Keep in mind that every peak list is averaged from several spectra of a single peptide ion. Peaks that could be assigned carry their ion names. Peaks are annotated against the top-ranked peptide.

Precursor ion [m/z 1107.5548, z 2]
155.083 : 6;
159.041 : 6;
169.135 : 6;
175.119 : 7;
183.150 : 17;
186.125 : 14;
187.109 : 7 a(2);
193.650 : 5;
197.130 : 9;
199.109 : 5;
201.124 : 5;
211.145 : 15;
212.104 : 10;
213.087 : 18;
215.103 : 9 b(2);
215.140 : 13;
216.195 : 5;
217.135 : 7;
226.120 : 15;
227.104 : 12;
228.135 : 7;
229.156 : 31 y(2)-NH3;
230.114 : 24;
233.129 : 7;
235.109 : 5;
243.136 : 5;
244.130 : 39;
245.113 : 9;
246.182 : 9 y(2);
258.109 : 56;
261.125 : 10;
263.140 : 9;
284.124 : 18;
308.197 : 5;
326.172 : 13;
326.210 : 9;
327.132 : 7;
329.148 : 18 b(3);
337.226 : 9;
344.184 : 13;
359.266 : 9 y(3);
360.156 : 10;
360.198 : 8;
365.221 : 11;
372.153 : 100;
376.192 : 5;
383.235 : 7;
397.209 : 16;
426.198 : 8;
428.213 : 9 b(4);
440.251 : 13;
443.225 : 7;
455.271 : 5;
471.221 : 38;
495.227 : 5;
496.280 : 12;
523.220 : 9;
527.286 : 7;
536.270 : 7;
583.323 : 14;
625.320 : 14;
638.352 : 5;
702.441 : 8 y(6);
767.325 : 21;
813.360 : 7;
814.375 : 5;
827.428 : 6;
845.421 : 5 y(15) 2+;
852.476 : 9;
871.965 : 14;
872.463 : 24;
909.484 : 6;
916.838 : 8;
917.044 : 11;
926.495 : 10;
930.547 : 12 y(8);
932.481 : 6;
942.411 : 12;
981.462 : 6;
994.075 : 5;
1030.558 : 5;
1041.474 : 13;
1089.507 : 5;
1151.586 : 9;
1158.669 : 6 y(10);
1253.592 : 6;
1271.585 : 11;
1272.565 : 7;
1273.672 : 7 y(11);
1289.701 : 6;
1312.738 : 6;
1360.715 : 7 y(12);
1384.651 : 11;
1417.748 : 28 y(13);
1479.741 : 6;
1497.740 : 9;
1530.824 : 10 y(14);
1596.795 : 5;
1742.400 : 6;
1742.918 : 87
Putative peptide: DVNVPD[Carboxy]IGSDEVEVTEILVK [probable, 90%]
Modified residues: carboxylation on D6
Theoretical neutral mass: 2213.0951 Da
Share of listed intensity explained: 14%
Protein: Dihydrolipoyllysine-residue acetyltransferase component of pyruvate dehydrogenase complex (aceF, P06959)
Taxon: Escherichia coli

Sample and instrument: The sample derives from Escherichia coli. The technique used to fragment the peptides was HCD.